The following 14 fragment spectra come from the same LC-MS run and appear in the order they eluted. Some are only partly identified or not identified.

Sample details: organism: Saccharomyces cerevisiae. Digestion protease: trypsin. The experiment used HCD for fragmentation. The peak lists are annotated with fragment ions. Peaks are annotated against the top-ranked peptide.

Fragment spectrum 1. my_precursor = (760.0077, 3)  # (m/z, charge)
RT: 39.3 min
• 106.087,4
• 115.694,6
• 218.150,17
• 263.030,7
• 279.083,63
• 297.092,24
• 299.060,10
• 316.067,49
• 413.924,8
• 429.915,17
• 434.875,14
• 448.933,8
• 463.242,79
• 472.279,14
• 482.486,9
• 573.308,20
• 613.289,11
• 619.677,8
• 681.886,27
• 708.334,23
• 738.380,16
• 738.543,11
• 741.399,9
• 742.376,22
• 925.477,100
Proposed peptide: no peptide assigned
Measured neutral mass: 2277.001 Da

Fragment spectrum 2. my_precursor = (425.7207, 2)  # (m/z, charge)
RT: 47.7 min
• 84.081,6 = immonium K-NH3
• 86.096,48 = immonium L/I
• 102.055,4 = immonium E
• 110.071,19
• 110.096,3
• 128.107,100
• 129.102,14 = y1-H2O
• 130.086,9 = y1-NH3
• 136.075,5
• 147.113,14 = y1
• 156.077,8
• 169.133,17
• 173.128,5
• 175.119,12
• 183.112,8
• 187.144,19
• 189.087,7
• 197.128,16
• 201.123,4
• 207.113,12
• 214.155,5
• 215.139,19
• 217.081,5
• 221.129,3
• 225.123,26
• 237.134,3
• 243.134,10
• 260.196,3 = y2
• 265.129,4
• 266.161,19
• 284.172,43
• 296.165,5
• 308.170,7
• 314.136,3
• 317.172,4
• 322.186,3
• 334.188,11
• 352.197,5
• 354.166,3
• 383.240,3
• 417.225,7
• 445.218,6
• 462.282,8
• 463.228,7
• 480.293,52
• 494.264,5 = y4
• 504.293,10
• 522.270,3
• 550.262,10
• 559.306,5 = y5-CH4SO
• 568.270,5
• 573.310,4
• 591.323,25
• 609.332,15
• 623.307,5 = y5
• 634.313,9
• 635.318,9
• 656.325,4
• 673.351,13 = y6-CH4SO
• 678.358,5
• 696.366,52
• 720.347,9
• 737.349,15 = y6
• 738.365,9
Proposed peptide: INESM[+15.9949]IK, probability 0.90
Formula: C35H63N9O13S; Error: +0.3 ppm; Cleavages seen: 5 of 6; Measured neutral mass: 849.427 Da

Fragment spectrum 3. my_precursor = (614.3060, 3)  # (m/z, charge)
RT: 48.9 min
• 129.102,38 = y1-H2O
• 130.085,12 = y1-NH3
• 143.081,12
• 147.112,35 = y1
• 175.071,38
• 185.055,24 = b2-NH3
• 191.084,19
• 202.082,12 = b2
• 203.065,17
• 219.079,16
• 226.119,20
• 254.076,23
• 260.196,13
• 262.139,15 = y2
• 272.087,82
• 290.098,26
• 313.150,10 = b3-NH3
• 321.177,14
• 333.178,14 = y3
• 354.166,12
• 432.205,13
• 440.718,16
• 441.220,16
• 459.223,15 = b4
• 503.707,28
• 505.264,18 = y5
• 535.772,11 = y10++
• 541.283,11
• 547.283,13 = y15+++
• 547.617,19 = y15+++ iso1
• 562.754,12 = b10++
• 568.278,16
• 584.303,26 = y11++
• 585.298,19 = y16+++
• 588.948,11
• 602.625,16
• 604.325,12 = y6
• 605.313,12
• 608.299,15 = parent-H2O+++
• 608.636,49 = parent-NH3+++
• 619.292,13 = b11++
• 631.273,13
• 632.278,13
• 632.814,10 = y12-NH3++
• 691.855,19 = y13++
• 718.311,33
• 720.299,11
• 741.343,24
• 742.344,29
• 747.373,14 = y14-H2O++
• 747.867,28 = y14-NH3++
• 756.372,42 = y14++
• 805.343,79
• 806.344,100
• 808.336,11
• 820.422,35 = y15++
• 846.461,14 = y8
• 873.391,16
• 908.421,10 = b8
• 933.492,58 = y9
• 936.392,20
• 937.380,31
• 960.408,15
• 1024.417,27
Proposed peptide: SNKETNPHSELVATADK, probability 0.99
Formula: C76H125N23O30; Error: -0.1 ppm; Cleavages seen: 14 of 16; Measured neutral mass: 1839.896 Da

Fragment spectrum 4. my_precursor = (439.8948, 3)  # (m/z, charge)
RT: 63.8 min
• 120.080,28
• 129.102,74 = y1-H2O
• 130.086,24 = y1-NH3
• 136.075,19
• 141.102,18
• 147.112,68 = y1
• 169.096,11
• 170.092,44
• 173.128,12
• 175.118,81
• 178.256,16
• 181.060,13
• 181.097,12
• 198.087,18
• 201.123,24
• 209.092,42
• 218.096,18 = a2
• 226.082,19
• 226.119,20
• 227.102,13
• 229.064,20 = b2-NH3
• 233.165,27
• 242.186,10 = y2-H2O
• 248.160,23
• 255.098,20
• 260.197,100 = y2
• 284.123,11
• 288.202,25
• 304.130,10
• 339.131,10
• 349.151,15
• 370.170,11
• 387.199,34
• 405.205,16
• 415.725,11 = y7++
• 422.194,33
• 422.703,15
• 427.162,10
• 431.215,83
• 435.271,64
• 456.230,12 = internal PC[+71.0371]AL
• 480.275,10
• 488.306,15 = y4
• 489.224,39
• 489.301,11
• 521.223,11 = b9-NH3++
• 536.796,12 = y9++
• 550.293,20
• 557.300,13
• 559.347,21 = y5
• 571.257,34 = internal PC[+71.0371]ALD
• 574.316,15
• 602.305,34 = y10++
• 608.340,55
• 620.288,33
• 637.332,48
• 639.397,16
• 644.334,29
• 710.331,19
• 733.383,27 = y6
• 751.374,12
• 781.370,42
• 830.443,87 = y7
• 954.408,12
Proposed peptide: NMNKPC[+71.0371]ALDLK, probability 0.90
Measured neutral mass: 1316.663 Da

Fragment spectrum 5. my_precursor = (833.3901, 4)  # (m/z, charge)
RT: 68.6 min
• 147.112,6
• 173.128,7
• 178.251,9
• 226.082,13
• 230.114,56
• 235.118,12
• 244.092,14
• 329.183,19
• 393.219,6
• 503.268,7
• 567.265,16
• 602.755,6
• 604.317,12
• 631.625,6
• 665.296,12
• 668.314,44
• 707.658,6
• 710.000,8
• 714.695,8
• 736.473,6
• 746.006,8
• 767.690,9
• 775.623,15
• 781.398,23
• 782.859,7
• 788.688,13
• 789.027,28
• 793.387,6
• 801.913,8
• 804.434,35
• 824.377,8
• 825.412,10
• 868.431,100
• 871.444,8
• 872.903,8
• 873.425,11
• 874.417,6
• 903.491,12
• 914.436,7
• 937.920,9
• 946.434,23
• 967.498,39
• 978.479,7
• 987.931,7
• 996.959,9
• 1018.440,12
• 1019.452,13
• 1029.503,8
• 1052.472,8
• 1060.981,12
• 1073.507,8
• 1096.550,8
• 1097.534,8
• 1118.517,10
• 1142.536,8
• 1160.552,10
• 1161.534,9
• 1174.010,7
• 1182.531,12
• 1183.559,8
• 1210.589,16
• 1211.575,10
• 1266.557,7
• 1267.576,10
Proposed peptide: unidentified
Measured neutral mass: 3329.531 Da

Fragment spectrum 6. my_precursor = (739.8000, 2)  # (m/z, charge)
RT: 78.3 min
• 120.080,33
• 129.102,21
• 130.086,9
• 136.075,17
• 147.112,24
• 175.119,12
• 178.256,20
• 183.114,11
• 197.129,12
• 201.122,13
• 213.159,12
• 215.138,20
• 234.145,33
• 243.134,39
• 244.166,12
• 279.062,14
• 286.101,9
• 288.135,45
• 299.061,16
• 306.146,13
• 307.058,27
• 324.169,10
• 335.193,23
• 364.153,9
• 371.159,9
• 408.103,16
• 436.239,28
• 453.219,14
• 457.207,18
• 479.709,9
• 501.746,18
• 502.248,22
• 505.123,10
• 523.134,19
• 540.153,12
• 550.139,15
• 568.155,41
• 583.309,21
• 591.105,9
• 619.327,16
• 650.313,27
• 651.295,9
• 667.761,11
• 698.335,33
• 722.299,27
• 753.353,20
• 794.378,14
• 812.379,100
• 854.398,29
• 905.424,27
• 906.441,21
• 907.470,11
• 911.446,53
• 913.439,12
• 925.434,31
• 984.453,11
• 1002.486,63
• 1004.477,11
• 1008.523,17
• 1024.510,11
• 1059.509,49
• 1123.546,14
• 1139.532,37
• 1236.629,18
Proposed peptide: unknown
Measured neutral mass: 1477.585 Da

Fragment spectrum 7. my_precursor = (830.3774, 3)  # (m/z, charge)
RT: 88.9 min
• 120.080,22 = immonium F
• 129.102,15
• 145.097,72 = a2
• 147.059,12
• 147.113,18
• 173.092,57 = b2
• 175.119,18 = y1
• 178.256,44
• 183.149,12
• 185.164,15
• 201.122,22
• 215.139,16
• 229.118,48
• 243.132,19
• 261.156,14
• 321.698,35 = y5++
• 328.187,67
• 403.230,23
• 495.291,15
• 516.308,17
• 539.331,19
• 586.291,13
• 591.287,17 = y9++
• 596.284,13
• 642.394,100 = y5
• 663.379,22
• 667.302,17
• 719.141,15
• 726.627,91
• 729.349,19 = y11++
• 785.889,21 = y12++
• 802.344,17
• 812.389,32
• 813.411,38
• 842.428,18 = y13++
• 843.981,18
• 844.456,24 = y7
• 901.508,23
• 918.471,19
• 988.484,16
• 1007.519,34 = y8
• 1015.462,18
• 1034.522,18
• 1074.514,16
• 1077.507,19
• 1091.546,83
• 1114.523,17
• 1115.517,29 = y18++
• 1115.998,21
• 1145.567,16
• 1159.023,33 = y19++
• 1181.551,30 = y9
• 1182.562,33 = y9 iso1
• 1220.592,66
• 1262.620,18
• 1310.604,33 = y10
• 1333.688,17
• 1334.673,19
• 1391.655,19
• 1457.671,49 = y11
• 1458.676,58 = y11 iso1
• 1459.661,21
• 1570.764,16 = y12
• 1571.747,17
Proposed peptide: TASSNDDDLIFEC[+71.0371]YSDPELKR, probability 0.90
Measured neutral mass: 2488.110 Da

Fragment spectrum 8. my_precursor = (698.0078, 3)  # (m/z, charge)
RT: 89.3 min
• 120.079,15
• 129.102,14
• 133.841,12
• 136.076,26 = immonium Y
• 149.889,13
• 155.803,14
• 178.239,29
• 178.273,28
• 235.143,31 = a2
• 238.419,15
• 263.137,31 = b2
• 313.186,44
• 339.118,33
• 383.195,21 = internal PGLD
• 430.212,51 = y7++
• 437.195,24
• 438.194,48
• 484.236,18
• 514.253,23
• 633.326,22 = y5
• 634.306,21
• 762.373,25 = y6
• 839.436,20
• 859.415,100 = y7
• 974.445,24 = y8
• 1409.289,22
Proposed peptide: YVSPGLDTLTADPEESIER, probability 0.90
Formula: C90H142N22O35; Error: +0.4 ppm; Cleavages seen: 5 of 18; Measured neutral mass: 2091.002 Da

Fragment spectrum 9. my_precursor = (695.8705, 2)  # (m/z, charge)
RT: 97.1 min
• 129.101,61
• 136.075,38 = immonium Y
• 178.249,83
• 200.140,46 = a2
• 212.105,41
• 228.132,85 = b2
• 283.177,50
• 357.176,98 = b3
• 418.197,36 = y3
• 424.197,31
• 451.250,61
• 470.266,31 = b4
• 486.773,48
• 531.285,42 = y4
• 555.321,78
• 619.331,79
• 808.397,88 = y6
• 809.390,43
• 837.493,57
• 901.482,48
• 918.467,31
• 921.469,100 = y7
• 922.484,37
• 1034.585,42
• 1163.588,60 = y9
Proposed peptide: LNEILNYLQDR, probability 0.99
Formula: C61H99N17O20; Error: +0.9 ppm; Cleavages seen: 6 of 10; Measured neutral mass: 1389.726 Da

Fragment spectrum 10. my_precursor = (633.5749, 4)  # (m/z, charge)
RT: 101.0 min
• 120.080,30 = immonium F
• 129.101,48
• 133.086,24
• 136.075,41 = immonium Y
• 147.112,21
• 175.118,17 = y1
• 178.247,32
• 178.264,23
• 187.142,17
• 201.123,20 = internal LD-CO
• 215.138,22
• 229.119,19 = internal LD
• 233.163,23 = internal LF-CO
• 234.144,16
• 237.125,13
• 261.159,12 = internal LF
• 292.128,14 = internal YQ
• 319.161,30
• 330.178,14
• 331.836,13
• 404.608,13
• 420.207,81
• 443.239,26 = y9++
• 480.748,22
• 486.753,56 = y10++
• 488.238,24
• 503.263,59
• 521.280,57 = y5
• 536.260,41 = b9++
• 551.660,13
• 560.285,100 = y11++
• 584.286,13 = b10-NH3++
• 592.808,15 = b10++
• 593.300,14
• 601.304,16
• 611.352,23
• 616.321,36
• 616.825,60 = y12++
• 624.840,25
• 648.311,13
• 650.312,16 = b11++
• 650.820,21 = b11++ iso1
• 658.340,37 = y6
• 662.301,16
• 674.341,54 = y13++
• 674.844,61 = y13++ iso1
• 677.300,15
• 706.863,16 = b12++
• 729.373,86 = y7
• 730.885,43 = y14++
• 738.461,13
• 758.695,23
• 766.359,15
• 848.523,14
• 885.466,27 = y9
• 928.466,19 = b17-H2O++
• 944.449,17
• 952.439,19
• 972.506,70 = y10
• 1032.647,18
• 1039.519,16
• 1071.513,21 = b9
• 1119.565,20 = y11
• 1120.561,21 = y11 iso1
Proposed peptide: LKDNHATYQLDLFSGVAHGFAAR, probability 0.90
Formula: C114H171N33O33; Error: -0.5 ppm; Cleavages seen: 10 of 22; Measured neutral mass: 2530.270 Da

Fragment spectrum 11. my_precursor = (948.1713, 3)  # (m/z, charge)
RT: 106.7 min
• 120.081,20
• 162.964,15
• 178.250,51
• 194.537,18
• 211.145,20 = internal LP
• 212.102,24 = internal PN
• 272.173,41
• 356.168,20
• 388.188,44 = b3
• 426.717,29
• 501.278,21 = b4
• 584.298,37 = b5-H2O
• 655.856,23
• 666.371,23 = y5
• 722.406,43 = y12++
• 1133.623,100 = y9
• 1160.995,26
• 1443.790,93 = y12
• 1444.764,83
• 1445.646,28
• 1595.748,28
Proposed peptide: [-17.0265]-QYLITQNGSIQGLPNVPQELKDLYK, probability 0.60
Measured neutral mass: 2841.492 Da

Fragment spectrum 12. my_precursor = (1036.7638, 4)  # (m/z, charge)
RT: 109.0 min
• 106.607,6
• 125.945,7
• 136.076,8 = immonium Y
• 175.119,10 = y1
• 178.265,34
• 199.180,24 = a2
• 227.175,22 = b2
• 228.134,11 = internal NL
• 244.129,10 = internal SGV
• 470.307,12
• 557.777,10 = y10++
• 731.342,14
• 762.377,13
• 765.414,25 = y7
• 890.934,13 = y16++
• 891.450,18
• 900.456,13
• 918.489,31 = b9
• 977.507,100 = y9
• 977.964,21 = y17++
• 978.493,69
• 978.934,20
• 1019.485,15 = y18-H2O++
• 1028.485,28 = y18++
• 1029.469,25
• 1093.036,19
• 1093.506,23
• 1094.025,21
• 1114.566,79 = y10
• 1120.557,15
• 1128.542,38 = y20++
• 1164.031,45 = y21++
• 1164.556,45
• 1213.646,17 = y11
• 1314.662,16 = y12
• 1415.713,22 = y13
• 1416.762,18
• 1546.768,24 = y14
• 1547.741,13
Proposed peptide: IISGVYEGVTTIELDNLAAETC[+71.0371]AYMTTVHPDYATLAAR, probability 0.90
Measured neutral mass: 4143.026 Da

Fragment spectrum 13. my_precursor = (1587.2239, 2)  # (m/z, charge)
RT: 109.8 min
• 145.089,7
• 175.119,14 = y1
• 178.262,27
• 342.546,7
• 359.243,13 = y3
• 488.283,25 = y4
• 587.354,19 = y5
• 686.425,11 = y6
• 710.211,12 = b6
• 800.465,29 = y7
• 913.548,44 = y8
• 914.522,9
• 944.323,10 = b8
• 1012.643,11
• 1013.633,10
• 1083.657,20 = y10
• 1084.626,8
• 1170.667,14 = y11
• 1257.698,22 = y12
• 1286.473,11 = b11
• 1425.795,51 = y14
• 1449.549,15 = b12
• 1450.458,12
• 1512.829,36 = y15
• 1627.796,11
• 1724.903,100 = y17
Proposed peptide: SC[+71.0371]DM[+15.9949]GESFLDNYPDSPASSAVLNVVEALR, probability 0.90
Measured neutral mass: 3172.433 Da

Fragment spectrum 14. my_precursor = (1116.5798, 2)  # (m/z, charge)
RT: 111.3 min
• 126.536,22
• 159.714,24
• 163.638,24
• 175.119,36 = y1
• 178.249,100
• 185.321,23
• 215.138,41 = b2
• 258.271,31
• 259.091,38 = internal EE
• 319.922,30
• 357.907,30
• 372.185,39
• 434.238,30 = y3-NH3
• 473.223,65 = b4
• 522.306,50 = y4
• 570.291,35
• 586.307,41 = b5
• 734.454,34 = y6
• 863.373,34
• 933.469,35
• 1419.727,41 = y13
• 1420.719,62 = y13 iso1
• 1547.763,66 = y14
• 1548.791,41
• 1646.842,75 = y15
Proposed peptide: TLEEIVQNAENAADLVAYIR, probability 0.90
Formula: C97H158N26O34; Error: +0.7 ppm; Cleavages seen: 8 of 19; Measured neutral mass: 2231.145 Da